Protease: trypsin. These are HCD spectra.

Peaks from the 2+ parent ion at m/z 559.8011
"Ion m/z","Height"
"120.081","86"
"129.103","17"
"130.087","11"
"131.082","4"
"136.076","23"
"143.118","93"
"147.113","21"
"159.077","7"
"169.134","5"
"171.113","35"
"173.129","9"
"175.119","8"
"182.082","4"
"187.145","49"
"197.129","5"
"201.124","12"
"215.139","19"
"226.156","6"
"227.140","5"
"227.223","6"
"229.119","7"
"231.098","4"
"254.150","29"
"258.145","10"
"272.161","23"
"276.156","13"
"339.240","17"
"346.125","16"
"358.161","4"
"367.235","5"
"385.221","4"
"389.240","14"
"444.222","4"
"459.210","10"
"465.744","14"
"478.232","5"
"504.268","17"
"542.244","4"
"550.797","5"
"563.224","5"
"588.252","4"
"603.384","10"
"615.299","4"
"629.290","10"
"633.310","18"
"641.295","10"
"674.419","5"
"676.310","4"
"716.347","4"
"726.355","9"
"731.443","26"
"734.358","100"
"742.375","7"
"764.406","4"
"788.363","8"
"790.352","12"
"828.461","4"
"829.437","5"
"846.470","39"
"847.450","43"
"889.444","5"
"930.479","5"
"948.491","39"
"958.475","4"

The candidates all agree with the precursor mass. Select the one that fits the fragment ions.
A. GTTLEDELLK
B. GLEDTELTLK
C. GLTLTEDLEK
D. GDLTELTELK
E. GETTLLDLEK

Candidate C.

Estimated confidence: 99%
Ion assignments:
y1-H2O: 129.103
y1-NH3: 130.087
a2: 143.118
y1: 147.113
b2: 171.113
int LT-CO: 187.145
int LT-H2O: 197.129
int DL-CO: 201.124
int LT: 215.139
int DL: 229.119
int TE: 231.098
b3-H2O: 254.150
y2-H2O: 258.145
b3: 272.161
y2: 276.156
int TED: 346.125
int EDL: 358.161
b4-H2O: 367.235
y3: 389.240
int LTED: 459.210
y8-H2O(2+): 465.744
y4: 504.268
precursor-H2O(2+): 550.797
y5-H2O: 615.299
y5: 633.310
y6-H2O: 716.347
y6: 734.358
y7-H2O: 829.437
y7: 847.450
y8-H2O: 930.479
y8: 948.491